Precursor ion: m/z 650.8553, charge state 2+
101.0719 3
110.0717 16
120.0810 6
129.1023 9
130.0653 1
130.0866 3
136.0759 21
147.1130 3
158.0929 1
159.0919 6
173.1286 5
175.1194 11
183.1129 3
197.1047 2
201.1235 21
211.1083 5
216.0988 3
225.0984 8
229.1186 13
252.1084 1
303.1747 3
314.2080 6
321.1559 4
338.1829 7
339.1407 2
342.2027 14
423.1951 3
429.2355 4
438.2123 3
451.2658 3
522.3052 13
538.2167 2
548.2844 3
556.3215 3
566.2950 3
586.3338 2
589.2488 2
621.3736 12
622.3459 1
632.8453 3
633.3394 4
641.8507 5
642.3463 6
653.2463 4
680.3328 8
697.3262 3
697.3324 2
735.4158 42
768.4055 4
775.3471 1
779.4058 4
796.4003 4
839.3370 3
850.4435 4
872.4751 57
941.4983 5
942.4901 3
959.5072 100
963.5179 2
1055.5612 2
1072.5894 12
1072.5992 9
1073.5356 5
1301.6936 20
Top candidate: [Formyl]-TVISHNVAIYR 0.85
Molecular formula: C58H93N17O17 | Calculated monoisotopic mass: 1299.6935 Da | Intensity explained: 78% | Protein match: NADH-cytochrome b5 reductase (SMACR_08879, A0A8S9A0G8) | Location: 72-82 | Order taken from the database: none
Peak annotations:
ion	m/z
immonium H	110.0717
immonium Y	136.0759
y1-NH3	158.0929
y1	175.1194
int SH-CO	197.1047
a2	201.1235
b2-H2O	211.1083
int SH	225.0984
b2	229.1186
int HN	252.1084
a3	314.2080
y2-NH3	321.1559
y2	338.1829
int SHN	339.1407
b3	342.2027
b4	429.2355
int SHNV	438.2123
y3	451.2658
y4	522.3052
b5-H2O	548.2844
b5	566.2950
y10++	586.3338
y5	621.3736
precursor-H2O++	641.8507
precursor-NH3++	642.3463
b6	680.3328
y6	735.4158
b7	779.4058
b8	850.4435
y7	872.4751
y8-H2O	941.4983
y8	959.5072
y9-NH3	1055.5612
y9	1072.5894

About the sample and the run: The sample material stems from Sordaria macrospora. Sample details: material: mycelium; medium: biomalt maize medium (BMM), liquid; time: 3 days growth; extract: anti-TagRFP-T pulldown, in-gel tryptic digest. enzyme=trypsin. Note that the instrument was Q Exactive HF. Where isotope peaks gave a fragment's charge, it was converted to its singly charged m/z.